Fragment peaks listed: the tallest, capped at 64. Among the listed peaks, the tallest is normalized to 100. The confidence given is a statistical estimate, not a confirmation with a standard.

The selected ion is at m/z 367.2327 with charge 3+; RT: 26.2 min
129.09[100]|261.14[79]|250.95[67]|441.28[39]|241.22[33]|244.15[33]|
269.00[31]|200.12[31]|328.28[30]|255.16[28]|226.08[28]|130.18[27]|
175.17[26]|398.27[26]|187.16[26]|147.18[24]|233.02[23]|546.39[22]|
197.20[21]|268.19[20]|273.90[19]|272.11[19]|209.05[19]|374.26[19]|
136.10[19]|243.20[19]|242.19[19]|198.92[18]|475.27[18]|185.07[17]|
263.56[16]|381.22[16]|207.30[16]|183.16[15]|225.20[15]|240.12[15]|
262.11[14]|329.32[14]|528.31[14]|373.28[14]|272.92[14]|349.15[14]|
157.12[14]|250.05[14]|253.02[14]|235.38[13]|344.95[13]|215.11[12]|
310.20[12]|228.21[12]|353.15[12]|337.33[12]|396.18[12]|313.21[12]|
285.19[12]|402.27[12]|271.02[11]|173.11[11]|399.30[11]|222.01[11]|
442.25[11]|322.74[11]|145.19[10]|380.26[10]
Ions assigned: 147.18 -> y1; 261.14 -> y2; 374.26 -> y3; 475.27 -> y4; 546.39 -> y5; 273.90 -> y5(2+); 200.12 -> b2; 328.28 -> b3; 441.28 -> b4; 313.21 -> b6(2+); 129.09 -> y1-18; 243.20 -> y2-18; 244.15 -> y2-17; 183.16 -> b2-17; 310.20 -> b3-18; 442.25 -> b4 isotope
Peptide call: AKQLLATINK [confident]
Formula: C49H90N14O14 | Calculated mass: 1098.6761 Da | Error: +0.2 ppm | Explained intensity: 36% | Backbone bonds with an ion: 8 of 9 | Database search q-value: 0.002 | Order not shown by the fragments: A1-K2

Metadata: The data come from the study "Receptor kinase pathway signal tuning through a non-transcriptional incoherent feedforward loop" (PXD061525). Sample species: Arabidopsis thaliana. Recorded for this sample: treatment: mock; material: seedlings; time: 2 h treatment; extract: anti-GFP immunoprecipitate, MAKR5 gel band 60-100 kDa. The proteins were cleaved with trypsin. Acquisition was done on Orbitrap Fusion. MS2 resolution: low (0.5 m/z tolerance).